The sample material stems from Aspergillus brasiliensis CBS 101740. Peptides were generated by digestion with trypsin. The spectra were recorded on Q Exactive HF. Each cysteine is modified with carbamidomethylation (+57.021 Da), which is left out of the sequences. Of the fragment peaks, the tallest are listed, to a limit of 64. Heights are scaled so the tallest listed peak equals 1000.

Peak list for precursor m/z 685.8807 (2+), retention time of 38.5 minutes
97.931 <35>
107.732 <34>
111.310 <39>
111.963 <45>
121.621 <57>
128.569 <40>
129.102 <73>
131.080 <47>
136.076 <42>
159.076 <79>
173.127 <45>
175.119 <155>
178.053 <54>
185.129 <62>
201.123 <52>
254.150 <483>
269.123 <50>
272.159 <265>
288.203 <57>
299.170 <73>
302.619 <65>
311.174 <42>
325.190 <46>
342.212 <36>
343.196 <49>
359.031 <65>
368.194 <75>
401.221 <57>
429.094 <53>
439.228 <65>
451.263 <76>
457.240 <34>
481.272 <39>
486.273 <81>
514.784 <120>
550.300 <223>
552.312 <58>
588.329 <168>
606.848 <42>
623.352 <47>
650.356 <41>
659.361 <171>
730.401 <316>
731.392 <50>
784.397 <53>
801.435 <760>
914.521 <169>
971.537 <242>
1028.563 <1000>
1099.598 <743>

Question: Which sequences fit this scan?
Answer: ASIAGGIAAAHYIR [0.99]

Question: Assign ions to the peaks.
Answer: a2 at 131.080, imm(Y) at 136.076, b2 at 159.076, internal SI-CO at 173.127, y1 at 175.119, internal IA at 185.129, internal SI at 201.123, b3-H2O at 254.150, b3 at 272.159, y2 at 288.203, internal IAGG at 299.170, b4-H2O at 325.190, b4 at 343.196, y7++ at 401.221, b6-H2O at 439.228, y3 at 451.263, b6 at 457.240, y9++ at 486.273, y10++ at 514.784, y11++ at 550.300, b7-H2O at 552.312, y4 at 588.329, y12++ at 606.848, b8-H2O at 623.352, y13++ at 650.356, y5 at 659.361, y6 at 730.401, y7 at 801.435, y8 at 914.521, y9 at 971.537, y10 at 1028.563, y11 at 1099.598

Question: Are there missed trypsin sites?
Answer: None.

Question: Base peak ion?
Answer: The annotation at m/z 1028.563 is y10, which stands for the last 10 residues (GGIAAAHYIR), charge 1+.

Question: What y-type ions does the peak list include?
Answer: y1, y2, y3, y4, y5, y6, y7, y8, y9, y10, y11, y12 and y13.